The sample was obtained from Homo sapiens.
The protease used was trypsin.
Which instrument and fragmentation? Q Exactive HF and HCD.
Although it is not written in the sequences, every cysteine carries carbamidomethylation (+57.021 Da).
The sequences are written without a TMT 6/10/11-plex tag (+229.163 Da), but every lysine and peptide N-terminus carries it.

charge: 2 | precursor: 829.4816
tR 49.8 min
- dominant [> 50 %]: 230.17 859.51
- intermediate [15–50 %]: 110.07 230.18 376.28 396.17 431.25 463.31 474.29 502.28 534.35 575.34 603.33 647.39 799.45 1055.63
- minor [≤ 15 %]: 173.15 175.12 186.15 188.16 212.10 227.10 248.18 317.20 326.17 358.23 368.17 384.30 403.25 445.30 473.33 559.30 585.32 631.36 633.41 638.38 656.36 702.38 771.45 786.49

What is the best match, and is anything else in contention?
SNATPVPEVASK
P(correct): 0.99

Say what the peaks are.
y1+ +K 376.28; y2+ +S 463.31; y3+ +A 534.35; y4+ +V 633.41; y6+ +PE 859.51; y8+ +PV 1055.63; b1+ +S 317.20; b2+ +N 431.25; b3+ +A 502.28; b4+ +T 603.33; b6+ +PV 799.45; y2-H2O+ 445.30; b4-H2O+ 585.32; a2+ 403.25; a3+ 474.29; a4+ 575.34; a6+ 771.45; int(PE) 227.10; int(VPE) 326.17; whole tag 230.17

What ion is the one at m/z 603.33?
m/z 603.33 represents b4+, namely the first 4 residues (SNAT), charge 1+.

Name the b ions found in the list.
b1, b2, b3, b4 and b6.